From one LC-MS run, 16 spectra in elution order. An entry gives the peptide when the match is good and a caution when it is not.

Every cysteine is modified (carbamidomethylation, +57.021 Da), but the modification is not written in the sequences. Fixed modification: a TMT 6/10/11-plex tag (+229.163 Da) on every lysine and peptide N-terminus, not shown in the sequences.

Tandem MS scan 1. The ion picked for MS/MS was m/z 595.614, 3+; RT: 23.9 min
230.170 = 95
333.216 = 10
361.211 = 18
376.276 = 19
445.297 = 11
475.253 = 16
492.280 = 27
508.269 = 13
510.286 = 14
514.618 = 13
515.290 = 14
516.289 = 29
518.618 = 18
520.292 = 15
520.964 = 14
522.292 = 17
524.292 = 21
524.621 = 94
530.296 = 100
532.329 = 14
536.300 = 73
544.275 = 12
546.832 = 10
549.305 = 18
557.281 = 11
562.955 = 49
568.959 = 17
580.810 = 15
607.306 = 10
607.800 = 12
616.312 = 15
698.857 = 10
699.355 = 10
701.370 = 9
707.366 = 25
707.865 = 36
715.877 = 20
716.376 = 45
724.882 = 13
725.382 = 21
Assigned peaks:
376.276,y1 +K
361.211,b1 +M
475.253,b2 +N
445.297,y2-H3PO4
532.329,y3-H3PO4
544.275,b3-H3PO4
333.216,a1
562.955,prec-H3PO4+++
230.170,intact tag
Candidate sequences:
1) MNS[Phospho]SNRRSS[Phospho]K | unlikely, 35%
2) MNS[Phospho]S[Phospho]NRRSSK | unlikely, 15%
3) MNS[Phospho]SNRRS[Phospho]SK | unlikely, 15%
4) MNSS[Phospho]NRRSS[Phospho]K | unlikely, 10%

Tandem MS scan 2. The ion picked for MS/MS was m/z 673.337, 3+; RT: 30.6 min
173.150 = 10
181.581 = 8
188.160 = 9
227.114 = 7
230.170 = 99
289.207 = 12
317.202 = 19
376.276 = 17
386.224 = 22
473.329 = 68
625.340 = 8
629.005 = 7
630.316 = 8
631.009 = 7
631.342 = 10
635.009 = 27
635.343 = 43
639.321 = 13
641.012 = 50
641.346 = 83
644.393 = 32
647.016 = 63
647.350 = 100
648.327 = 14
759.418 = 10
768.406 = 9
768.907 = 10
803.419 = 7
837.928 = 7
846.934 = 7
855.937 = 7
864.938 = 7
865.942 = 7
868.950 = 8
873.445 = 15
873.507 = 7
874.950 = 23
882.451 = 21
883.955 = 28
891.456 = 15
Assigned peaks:
376.276,y1 +K
473.329,y2 +P
644.393,y4 +GN
759.418,y5 +D
317.202,b1 +S
386.224,b2-H3PO4
289.207,a1
230.170,intact tag
Candidate sequences:
1) SS[Phospho]TGSSSSRLDGNPK | possible, 50%
2) SSTGS[Phospho]SSSRLDGNPK | unlikely, 10%
3) SST[Phospho]GSSSSRLDGNPK | unlikely, 10%
4) SSTGSS[Phospho]SSRLDGNPK | unlikely, 10%

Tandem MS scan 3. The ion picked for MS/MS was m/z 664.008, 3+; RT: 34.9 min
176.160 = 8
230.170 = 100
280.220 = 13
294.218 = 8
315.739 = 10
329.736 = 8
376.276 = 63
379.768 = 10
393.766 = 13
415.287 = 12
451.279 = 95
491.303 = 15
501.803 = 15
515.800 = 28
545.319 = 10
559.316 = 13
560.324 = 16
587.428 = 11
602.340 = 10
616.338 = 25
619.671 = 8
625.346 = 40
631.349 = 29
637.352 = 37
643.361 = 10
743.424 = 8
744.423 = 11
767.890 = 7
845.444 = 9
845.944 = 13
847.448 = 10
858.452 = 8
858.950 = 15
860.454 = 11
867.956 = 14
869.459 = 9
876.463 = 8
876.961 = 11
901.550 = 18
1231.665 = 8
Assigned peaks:
376.276,y1 +K
491.303,y2 +D
587.428,b1 +K
294.218,b1++
329.736,b2++ +A
393.766,b3++ +Q
901.550,b4 +D
451.279,b4++
515.800,b5++ +E
559.316,b6++ +S
1231.665,b7 +N
616.338,b7++
560.324,y3-H3PO4
631.349,prec-H3PO4+++
230.170,intact tag
Candidate sequences:
1) KAQDESNTS[Phospho]DK | probable, 95%
Chemical formula: C71[13C]12H140N18[15N]3O32P | Protein: CCAAT-box DNA binding protein subunit B (PF3D7_0618000, C6KT20) | Taxon: Plasmodium falciparum

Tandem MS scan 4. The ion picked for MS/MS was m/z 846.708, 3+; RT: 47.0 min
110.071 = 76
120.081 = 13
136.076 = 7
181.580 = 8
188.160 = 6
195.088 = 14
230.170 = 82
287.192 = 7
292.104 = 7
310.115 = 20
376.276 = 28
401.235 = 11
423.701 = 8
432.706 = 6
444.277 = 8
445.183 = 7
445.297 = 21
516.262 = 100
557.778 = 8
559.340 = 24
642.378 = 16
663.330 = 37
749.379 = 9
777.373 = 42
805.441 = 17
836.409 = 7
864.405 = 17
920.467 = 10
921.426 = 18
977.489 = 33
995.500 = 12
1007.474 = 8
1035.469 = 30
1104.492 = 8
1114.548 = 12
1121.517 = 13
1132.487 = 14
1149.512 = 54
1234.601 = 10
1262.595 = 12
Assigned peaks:
376.276,y1 +K
287.192,b1 +G
401.235,b2 +N
516.262,b3 +D
663.330,b4 +F
777.373,b5 +N
864.405,b6 +S
921.426,b7 +G
1035.469,b8 +N
1149.512,b9 +N
1262.595,b10 +I
445.297,y2-H3PO4
559.340,y3-H3PO4
1132.487,b9-NH3
749.379,a5
836.409,a6
1007.474,a8
1121.517,a9
1234.601,a10
195.088,int(HG)
310.115,int(HGD)
110.071,imm(H)
120.081,imm(F)
136.076,imm(Y)
230.170,intact tag
Candidate sequences:
1) GNDFNSGNNIHGDYM[Oxidation]NS[Phospho]K | confident, 99%
Chemical formula: C97[13C]8H159N28[15N]2O39PS | Protein: Zinc finger protein, putative (PF3D7_1433400, Q8ILC9) | Taxon: Plasmodium falciparum

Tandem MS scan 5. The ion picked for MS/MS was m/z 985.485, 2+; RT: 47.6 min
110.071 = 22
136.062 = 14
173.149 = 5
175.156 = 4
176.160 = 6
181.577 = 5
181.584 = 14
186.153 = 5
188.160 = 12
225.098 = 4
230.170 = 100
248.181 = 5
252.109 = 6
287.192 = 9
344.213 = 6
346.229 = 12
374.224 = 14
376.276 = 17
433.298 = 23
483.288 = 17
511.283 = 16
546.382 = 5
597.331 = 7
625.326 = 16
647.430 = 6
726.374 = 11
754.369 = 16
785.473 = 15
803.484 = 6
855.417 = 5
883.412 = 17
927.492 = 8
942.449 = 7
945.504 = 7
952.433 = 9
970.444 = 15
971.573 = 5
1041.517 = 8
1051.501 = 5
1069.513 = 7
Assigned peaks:
376.276,y1 +K
433.298,y2 +G
546.382,y3 +L
647.430,y4 +T
287.192,b1 +G
374.224,b2 +S
511.283,b3 +H
625.326,b4 +N
754.369,b5 +E
883.412,b6 +E
970.444,b7 +S
1069.513,b8 +V
803.484,y6-H3PO4
952.433,b7-H2O
1051.501,b8-H2O
346.229,a2
483.288,a3
597.331,a4
726.374,a5
855.417,a6
942.449,a7
1041.517,a8
225.098,int(SH)
252.109,int(HN)
110.071,imm(H)
230.170,intact tag
Candidate sequences:
1) GSHNEESVSS[Phospho]TLGK | possible, 60%
2) GSHNEESVS[Phospho]STLGK | unlikely, 35%
Protein: nicotinate phosphoribosyltransferase (PF3D7_0629100, C6KTC6) | Taxon: Plasmodium falciparum

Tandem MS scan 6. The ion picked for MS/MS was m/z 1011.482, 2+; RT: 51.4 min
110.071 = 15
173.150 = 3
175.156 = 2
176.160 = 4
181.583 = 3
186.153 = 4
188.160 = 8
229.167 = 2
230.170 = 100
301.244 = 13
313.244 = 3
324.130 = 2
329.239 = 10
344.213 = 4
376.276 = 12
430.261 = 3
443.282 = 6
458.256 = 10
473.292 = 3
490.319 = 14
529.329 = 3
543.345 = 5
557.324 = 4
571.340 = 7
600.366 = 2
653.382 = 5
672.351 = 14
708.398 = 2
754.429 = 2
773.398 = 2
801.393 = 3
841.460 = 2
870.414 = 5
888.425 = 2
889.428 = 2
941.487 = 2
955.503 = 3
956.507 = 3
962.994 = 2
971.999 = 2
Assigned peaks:
376.276,y1 +K
490.319,y2 +N
653.382,y3 +Y
754.429,y4 +T
841.460,y5 +S
955.503,y6 +N
329.239,b1 +V
443.282,b2 +N
557.324,b3 +N
672.351,b4 +D
801.393,b5 +E
473.292,y2-NH3
870.414,b6-H3PO4
301.244,a1
529.329,a3
773.398,a5
230.170,intact tag
956.507,y6 isotope
Candidate sequences:
1) VNNDES[Phospho]VNSTYNK | confident, 98%
Chemical formula: C76[13C]8H135N20[15N]2O33P | Protein: Uncharacterized protein (PF3D7_1308000, C0H5A5) | Taxon: Plasmodium falciparum

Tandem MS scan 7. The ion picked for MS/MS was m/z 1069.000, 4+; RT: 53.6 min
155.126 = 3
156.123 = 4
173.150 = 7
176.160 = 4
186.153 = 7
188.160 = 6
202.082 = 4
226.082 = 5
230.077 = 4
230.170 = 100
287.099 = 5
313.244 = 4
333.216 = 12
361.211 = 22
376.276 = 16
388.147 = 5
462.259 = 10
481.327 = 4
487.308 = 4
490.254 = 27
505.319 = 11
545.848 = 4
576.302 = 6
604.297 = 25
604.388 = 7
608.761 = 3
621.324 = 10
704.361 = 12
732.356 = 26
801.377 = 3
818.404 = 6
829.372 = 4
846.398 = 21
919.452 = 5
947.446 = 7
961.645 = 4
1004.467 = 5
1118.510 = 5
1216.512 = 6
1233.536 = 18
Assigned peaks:
376.276,y1 +K
505.319,y2 +E
604.388,y3 +V
961.645,y4 +K
481.327,y4++
545.848,y5++ +E
361.211,b1 +M
490.254,b2 +E
604.297,b3 +N
732.356,b4 +Q
846.398,b5 +N
947.446,b6 +T
1004.467,b7 +G
1118.510,b8 +N
1233.536,b9 +D
487.308,y2-H2O
829.372,b5-NH3
1216.512,b9-NH3
333.216,a1
462.259,a2
576.302,a3
704.361,a4
818.404,a5
919.452,a6
202.082,int(ND-CO)
230.077,int(ND)
287.099,int(GND)
388.147,int(TGND)
230.170,intact tag
Candidate sequences:
1) MENQNTGNDVNS[Phospho]GNS[Phospho]ENAEKSEQSEKVEK | unlikely, 20%
2) MENQNTGNDVNSGNS[Phospho]ENAEKS[Phospho]EQSEKVEK | unlikely, 15%
3) MENQNTGNDVNS[Phospho]GNSENAEKS[Phospho]EQSEKVEK | unlikely, 15%
4) MENQNTGNDVNSGNSENAEKS[Phospho]EQS[Phospho]EKVEK | unlikely, 15%

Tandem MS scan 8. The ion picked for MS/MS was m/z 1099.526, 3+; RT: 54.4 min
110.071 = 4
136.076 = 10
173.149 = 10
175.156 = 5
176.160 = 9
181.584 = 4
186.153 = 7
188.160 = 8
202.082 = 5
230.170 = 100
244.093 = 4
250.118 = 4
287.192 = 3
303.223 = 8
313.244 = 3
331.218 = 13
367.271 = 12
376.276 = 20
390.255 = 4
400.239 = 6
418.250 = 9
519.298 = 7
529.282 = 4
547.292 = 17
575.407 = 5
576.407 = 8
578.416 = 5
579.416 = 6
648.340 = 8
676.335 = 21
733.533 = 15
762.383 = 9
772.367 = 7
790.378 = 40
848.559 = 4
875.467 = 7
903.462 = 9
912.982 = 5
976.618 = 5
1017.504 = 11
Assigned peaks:
376.276,y1 +K
733.533,y2 +K
367.271,y2++
848.559,y3 +D
976.618,y4 +Q
331.218,b1 +T
418.250,b2 +S
547.292,b3 +E
676.335,b4 +E
790.378,b5 +N
903.462,b6 +I
1017.504,b7 +N
400.239,b2-H2O
529.282,b3-H2O
772.367,b5-H2O
303.223,a1
390.255,a2
519.298,a3
648.340,a4
762.383,a5
875.467,a6
202.082,int(NS)
244.093,int(EN)
136.076,imm(Y)
230.170,intact tag
Candidate sequences:
1) TSEENINYNS[Phospho]NNSNENSVQDKK via the M+1 peak | probable, 90%
Chemical formula: C124[13C]12H219N35[15N]3O54P

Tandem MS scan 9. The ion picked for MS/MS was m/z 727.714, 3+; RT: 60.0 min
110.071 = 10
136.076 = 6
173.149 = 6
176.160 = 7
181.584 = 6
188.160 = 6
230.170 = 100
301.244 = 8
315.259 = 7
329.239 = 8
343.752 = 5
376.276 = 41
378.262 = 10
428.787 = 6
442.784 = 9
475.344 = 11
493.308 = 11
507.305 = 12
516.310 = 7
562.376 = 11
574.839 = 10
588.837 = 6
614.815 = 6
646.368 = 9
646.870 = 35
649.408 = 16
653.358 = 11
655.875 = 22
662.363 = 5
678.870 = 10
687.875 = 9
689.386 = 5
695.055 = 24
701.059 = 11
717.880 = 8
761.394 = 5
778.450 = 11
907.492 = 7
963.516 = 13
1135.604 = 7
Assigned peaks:
376.276,y1 +K
475.344,y2 +V
562.376,y3 +S
649.408,y4 +S
778.450,y5 +E
907.492,y6 +E
329.239,b1 +V
343.752,b2++ +K
378.262,b3-H3PO4++
442.784,b4-H3PO4++
507.305,b5-H3PO4++
588.837,b6-H3PO4++
653.358,b7-H3PO4++
717.880,b8-H3PO4++
761.394,b9-H3PO4++
301.244,a1
695.055,prec-H3PO4+++
136.076,imm(Y)
230.170,intact tag
Candidate sequences:
1) VKS[Phospho]EEYEESSVK | confident, 99%
Chemical formula: C84[13C]12H157N17[15N]3O34P | Protein: RING-type domain-containing protein (PF3D7_0103300, B9ZSI0) | Taxon: Plasmodium falciparum

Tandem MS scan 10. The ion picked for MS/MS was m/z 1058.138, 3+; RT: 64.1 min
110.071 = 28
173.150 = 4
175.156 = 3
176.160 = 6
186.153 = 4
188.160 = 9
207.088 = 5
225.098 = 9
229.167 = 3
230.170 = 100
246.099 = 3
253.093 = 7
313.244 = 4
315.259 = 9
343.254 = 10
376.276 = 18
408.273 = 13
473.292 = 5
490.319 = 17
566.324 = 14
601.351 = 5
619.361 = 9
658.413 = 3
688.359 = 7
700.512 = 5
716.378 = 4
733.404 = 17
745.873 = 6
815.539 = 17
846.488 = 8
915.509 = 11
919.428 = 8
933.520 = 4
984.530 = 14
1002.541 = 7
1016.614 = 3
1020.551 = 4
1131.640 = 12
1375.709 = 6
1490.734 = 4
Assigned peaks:
376.276,y1 +K
490.319,y2 +N
619.361,y3 +E
733.404,y4 +N
846.488,y5 +I
343.254,b1 +I
700.512,b2 +K
815.539,b3 +D
408.273,b3++
1016.614,b5 +SN
1131.640,b6 +D
566.324,b6++
1375.709,b8 +ED
688.359,b8++
1490.734,b9 +D
745.873,b9++
473.292,y2-NH3
601.351,y3-H2O
716.378,y4-NH3
915.509,y6-H3PO4
1002.541,y7-H3PO4
919.428,b12-H3PO4++
315.259,a1
207.088,int(HS-H2O)
225.098,int(HS)
253.093,int(DH)
110.071,imm(H)
230.170,intact tag
Candidate sequences:
1) IKDSNDEDDS[Phospho]YDHSS[Phospho]INENK | possible, 40%
2) IKDSNDEDDS[Phospho]YDHS[Phospho]SINENK | possible, 40%
3) IKDSNDEDDS[Phospho]Y[Phospho]DHSSINENK | unlikely, 10%
Protein: Transcription elongation factor SPT6, putative (PF3D7_1406200, Q8IM32) | Taxon: Plasmodium falciparum

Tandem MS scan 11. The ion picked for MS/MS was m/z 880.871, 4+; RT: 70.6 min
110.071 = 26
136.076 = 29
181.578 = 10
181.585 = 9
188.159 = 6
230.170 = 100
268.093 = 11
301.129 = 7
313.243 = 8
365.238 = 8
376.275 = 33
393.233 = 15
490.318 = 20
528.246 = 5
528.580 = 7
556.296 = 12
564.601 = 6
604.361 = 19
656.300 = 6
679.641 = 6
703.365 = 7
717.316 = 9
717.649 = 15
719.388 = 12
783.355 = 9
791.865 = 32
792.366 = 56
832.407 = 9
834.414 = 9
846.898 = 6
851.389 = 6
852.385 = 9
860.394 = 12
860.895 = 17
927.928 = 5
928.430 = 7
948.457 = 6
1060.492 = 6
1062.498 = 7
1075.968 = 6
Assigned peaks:
376.275,y1 +K
490.318,y2 +N
604.361,y3 +N
719.388,y4 +D
834.414,y5 +D
948.457,y6 +N
1062.498,y7 +N
393.233,b1 +Y
556.296,b2 +Y
703.365,b3 +F
832.407,b4 +E
1060.492,b6 +NN
791.865,b10++
528.246,b10+++
860.394,b11++ +H
783.355,b10-NH3++
851.389,b11-H2O++
365.238,a1
301.129,int(HY)
110.071,imm(H)
136.076,imm(Y)
230.170,intact tag
528.580,b10+++ isotope
792.366,b10++ isotope
860.895,b11++ isotope
Candidate sequences:
1) YYFENNHRNDHYT[Phospho]S[Phospho]DLNNDDNNK | possible, 45%
2) YYFENNHRNDHY[Phospho]TS[Phospho]DLNNDDNNK | unlikely, 30%
3) YYFENNHRNDHY[Phospho]T[Phospho]SDLNNDDNNK | unlikely, 20%
Protein: Uncharacterized protein (PF3D7_1021700, Q8IJI6) | Taxon: Plasmodium falciparum

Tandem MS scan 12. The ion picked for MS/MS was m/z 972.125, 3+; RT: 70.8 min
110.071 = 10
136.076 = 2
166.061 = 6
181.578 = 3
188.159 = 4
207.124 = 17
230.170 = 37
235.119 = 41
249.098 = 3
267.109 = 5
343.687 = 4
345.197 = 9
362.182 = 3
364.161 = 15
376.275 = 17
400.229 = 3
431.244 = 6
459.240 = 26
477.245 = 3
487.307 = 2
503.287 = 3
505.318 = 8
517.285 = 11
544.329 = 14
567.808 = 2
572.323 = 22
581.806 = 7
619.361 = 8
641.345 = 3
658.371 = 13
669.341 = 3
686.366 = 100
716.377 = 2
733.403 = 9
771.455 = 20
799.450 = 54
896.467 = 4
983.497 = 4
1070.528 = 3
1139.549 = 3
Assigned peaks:
376.275,y1 +K
505.318,y2 +E
619.361,y3 +N
733.403,y4 +N
896.467,y5 +Y
983.497,y6 +S
1070.528,y7 +S
345.197,b1 +D
459.240,b2 +N
572.323,b3 +I
686.366,b4 +N
799.450,b5 +I
517.285,b7++ +PH
581.806,b8++ +E
487.307,y2-H2O
716.377,y4-NH3
1139.549,y8-H3PO4
669.341,b4-NH3
431.244,a2
544.329,a3
658.371,a4
771.455,a5
207.124,int(PH-CO)
235.119,int(PH)
249.098,int(HE-H2O)
267.109,int(HE)
364.161,int(PHE)
477.245,int(IPHE)
110.071,imm(H)
136.076,imm(Y)
230.170,intact tag
Candidate sequences:
1) DNINIPHEISNSNS[Phospho]SSYNNEK | possible, 40%
2) DNINIPHEISNS[Phospho]NSSSYNNEK | unlikely, 30%
3) DNINIPHEIS[Phospho]NSNSSSYNNEK | unlikely, 20%
Protein: Protein phosphatase PPM4, putative (PF3D7_1249300, Q8I4U1) | Taxon: Plasmodium falciparum

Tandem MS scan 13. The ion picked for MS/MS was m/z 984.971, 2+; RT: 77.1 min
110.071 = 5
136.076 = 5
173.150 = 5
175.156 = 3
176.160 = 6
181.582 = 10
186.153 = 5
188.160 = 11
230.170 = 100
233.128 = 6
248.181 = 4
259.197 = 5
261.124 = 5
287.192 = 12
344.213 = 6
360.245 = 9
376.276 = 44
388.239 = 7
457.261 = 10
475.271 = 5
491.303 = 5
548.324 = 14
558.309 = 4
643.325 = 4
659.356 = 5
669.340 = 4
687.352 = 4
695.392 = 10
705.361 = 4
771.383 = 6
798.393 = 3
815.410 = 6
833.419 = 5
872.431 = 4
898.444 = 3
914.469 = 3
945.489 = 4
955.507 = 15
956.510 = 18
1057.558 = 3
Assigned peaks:
376.276,y1 +K
491.303,y2 +D
548.324,y3 +G
695.392,y4 +F
955.507,y6 +PY
287.192,b1 +G
388.239,b2 +T
475.271,b3 +S
705.361,b5 +TE
833.419,b6 +Q
457.261,b3-H2O
558.309,b4-H2O
687.352,b5-H2O
815.410,b6-H2O
259.197,a1
360.245,a2
233.128,int(PY-CO)
261.124,int(PY)
136.076,imm(Y)
230.170,intact tag
956.510,y6 isotope
Candidate sequences:
1) GTSTEQT[Phospho]PYFGDK | confident, 99%
Chemical formula: C78[13C]8H132N17[15N]2O31P | Protein: Pre-mRNA splicing factor, putative (PF3D7_0311100, O77355) | Taxon: Plasmodium falciparum

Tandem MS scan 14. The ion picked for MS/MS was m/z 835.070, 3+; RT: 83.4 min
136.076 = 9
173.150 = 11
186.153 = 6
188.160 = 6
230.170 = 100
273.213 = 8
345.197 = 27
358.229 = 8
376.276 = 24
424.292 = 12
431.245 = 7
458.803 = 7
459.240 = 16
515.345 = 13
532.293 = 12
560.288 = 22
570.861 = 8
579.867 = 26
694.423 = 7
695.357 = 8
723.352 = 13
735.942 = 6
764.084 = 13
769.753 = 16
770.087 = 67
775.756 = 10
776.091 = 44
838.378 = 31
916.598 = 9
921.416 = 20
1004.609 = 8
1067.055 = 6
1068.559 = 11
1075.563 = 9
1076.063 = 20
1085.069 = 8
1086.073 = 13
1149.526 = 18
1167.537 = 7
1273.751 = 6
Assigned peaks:
376.276,y1 +K
424.292,y3++ +NK
345.197,b1 +D
459.240,b2 +N
560.288,b3 +T
723.352,b4 +Y
838.378,b5 +D
916.598,y4-H3PO4
458.803,y4-H3PO4++
515.345,y5-H3PO4++
579.867,y6-H3PO4++
1273.751,y7-H3PO4
921.416,b6-H3PO4
1149.526,b8-H3PO4
431.245,a2
532.293,a3
695.357,a4
136.076,imm(Y)
230.170,intact tag
Candidate sequences:
1) DNTYDT[Phospho]LDELS[Phospho]NKK | confident, 99%
Chemical formula: C93[13C]12H172N21[15N]3O41P2 | Protein: RAVE complex protein Rav1 C-terminal domain-containing protein (PF3D7_0804500, A0A143ZZV5) | Taxon: Plasmodium falciparum

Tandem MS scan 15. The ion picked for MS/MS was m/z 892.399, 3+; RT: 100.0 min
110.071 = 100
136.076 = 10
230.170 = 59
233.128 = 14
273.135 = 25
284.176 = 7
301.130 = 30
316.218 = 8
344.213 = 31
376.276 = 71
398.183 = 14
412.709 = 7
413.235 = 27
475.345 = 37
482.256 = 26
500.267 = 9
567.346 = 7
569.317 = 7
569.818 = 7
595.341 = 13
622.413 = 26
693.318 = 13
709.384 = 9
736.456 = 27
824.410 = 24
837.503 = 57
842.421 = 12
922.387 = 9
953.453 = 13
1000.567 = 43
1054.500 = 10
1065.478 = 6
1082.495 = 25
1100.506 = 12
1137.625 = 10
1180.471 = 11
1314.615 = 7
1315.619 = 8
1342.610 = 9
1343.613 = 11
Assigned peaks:
376.276,y1 +K
475.345,y2 +V
622.413,y3 +F
736.456,y4 +N
837.503,y5 +T
1000.567,y6 +Y
1137.625,y7 +H
569.317,y7++
344.213,b1 +N
413.235,b2-H3PO4
500.267,b3-H3PO4
693.318,b4-H2O
842.421,b6-H3PO4
922.387,b6-H2O
1100.506,b8-H3PO4
1180.471,b8-H2O
316.218,a1
273.135,int(HY-CO)
301.130,int(HY)
110.071,imm(H)
136.076,imm(Y)
230.170,intact tag
569.818,y7++ isotope
Candidate sequences:
1) NS[Phospho]SINDEEPY[Phospho]HYTNFVK | probable, 90%
Chemical formula: C107[13C]8H171N25[15N]2O42P2 | Protein: Uncharacterized protein (PF3D7_0822900, Q8IB63) | Taxon: Plasmodium falciparum

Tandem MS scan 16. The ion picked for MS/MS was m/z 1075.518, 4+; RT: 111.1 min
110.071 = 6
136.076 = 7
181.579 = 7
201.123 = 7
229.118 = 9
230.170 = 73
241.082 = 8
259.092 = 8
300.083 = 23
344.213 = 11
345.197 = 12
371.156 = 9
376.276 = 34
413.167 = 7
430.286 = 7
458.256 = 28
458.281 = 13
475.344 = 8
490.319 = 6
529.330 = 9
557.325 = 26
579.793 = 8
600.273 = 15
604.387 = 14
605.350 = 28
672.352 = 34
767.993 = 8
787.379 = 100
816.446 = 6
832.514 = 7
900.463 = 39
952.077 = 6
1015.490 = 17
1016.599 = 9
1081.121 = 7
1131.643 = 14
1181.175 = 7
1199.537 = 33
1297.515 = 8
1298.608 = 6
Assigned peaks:
376.276,y1 +K
475.344,y2 +V
604.387,y3 +E
767.993,y7++
832.514,y8++ +E
344.213,b1 +N
458.256,b2 +N
557.325,b3 +V
672.352,b4 +D
787.379,b5 +D
900.463,b6 +L
1015.490,b7 +D
1297.515,b9 +S[Phospho]D
952.077,y11-H3PO4++
1016.599,y12-H3PO4++
1081.121,y13-H3PO4++
1131.643,y14-H3PO4++
1181.175,y15-H3PO4++
1199.537,b9-H3PO4
1298.608,b10-H3PO4
529.330,a3
201.123,int(VT)
229.118,int(DL)
241.082,int(EE-H2O)
259.092,int(EE)
230.170,intact tag
Candidate sequences:
1) NNVDDLDS[Phospho]DVEEADVTEES[Phospho]AVETKKDEVK | confident, 98%
Chemical formula: C163[13C]16H294N38[15N]4O74P2 | Protein: Early transcribed membrane protein 5 (PF3D7_0532100, A0A5K1K7X4) | Taxon: Plasmodium falciparum

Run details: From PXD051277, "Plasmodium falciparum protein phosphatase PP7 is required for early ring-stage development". The analysed material came from Plasmodium falciparum 3D7. Protein cleavage by trypsin. MS/MS on Orbitrap Eclipse, fragmentation by HCD.